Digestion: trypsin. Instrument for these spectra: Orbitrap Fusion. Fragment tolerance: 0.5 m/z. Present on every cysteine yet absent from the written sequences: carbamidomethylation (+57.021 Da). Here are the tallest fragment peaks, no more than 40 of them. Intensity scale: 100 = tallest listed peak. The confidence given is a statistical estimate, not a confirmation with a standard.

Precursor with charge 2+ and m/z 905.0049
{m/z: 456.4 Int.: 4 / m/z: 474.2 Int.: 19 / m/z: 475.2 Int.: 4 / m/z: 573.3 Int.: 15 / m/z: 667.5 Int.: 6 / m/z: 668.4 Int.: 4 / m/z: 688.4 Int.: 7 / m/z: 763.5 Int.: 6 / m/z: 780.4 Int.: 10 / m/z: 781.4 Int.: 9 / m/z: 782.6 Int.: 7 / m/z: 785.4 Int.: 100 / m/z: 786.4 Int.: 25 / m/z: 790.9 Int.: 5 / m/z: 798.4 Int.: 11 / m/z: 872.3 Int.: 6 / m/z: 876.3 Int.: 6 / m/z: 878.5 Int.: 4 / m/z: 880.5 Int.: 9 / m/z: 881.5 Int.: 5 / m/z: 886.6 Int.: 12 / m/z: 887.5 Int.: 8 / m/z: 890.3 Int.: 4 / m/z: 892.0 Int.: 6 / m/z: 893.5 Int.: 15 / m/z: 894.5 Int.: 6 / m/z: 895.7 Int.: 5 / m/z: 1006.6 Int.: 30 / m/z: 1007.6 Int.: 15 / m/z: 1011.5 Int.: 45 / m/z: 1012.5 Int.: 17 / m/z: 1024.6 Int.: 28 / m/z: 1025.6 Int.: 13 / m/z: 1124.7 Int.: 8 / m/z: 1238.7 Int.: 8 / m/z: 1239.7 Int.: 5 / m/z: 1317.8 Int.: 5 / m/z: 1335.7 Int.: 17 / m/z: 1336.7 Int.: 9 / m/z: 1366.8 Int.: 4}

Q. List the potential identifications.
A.
1. LTVEQNIILPDVPTEK, probability 99%

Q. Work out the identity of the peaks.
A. 785.4 -> y7, 1011.5 -> y9, 1006.6 -> b9-H2O, 1024.6 -> b9, 786.4 -> y7 13C, 474.2 -> y4, 1335.7 -> b12, 1012.5 -> y9 13C, 573.3 -> y5, 893.5 -> b8-H2O, 1025.6 -> b9 13C, 798.4 -> b7, 780.4 -> b7-H2O, 880.5 -> y8-H2O, 1336.7 -> b12 13C, 1238.7 -> y11, 1124.7 -> y10, 688.4 -> y6, 667.5 -> b6-H2O, 1239.7 -> y11 13C, 1317.8 -> b12-H2O, 1366.8 -> y12, 475.2 -> y4 13C

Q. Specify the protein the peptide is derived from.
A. Ferredoxin--nitrite reductase, chloroplastic (KP509_19G051000, A0A8T2SM98), residues 471 to 486.

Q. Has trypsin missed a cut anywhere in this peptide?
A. No, none.

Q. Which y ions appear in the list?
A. y4, y5, y6, y7, y9, y10, y11 and y12.